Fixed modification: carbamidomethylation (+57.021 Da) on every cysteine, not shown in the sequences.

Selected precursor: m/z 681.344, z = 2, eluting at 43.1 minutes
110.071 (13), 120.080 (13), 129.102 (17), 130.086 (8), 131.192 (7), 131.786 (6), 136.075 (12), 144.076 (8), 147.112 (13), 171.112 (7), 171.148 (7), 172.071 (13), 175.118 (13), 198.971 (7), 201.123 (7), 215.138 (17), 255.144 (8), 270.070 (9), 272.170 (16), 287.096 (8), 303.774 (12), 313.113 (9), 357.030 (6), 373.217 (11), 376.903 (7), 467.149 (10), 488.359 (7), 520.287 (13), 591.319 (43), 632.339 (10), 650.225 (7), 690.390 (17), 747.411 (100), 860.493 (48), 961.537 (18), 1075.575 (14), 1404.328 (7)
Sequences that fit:
1. NGDNTLGVAFTPR, firm
PTMs: none | Formula: C58H92N18O20 | Calculated monoisotopic mass: 1360.6735 Da | Intensity explained: 69% | Cleavages seen: 11 of 12 | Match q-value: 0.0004 | From protein: Filamin-A-like (LOC116305872, A0A6P8IWE9) | Protein positions: 2023-2035
Explained peaks: 175.118 y1 | 272.170 y2 | 373.217 y3 | 520.287 y4 | 591.319 y5 | 690.390 y6 | 747.411 y7 | 860.493 y8 | 961.537 y9 | 1075.575 y10 | 172.071 b2 | 287.096 b3 | 255.144 y2-NH3 | 270.070 b3-NH3 | 144.076 a2 | 171.112 int(LG) | 215.138 int(TL) | 120.080 immonium F

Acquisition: Species: Actinia fragacea. Digestion of the proteins employed trypsin. Mass spectrometer used: Q Exactive HF.